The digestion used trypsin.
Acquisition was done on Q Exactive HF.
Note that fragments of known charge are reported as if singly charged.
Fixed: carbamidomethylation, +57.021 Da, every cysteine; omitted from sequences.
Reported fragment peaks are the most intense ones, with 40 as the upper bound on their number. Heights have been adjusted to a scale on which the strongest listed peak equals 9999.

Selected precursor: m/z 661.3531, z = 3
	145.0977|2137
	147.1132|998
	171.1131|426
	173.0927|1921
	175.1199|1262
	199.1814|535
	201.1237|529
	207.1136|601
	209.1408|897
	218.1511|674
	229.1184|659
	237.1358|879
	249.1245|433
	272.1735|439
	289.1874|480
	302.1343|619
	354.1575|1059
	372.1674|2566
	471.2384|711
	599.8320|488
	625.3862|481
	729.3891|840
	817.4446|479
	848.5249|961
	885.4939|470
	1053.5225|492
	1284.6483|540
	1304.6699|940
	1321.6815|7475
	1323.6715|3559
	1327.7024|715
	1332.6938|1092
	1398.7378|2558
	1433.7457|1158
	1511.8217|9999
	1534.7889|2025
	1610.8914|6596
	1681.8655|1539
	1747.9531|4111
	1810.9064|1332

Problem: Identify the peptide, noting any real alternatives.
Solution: SFHVLAELAERPAETGVR, probability 0.99

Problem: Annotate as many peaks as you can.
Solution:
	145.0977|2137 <?>
	147.1132|998 <?>
	171.1131|426 <?>
	173.0927|1921 <?>
	175.1199|1262 <y1>
	199.1814|535 <?>
	201.1237|529 <?>
	207.1136|601 <a2>
	209.1408|897 <HV-CO internal>
	218.1511|674 <?>
	229.1184|659 <?>
	237.1358|879 <HV internal>
	249.1245|433 <?>
	272.1735|439 <?>
	289.1874|480 <?>
	302.1343|619 <AET internal>
	354.1575|1059 <b3-H2O>
	372.1674|2566 <b3>
	471.2384|711 <b4>
	599.8320|488 <y11^2>
	625.3862|481 <?>
	729.3891|840 <y7>
	817.4446|479 <?>
	848.5249|961 <?>
	885.4939|470 <y8>
	1053.5225|492 <?>
	1284.6483|540 <?>
	1304.6699|940 <?>
	1321.6815|7475 <?>
	1323.6715|3559 <?>
	1327.7024|715 <y12>
	1332.6938|1092 <?>
	1398.7378|2558 <y13>
	1433.7457|1158 <?>
	1511.8217|9999 <y14>
	1534.7889|2025 <?>
	1610.8914|6596 <y15>
	1681.8655|1539 <?>
	1747.9531|4111 <y16>
	1810.9064|1332 <?>

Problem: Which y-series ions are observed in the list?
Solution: y1, y7, y8, y11, y12, y13, y14, y15 and y16.

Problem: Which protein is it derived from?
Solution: D-amino-acid oxidase (SRIMR7_05950, A0ABY3YUR0), residues 67 to 84.

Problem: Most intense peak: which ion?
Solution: m/z 1511.8217 is identified as y14, representing the last 14 residues (LAELAERPAETGVR), charge 1+.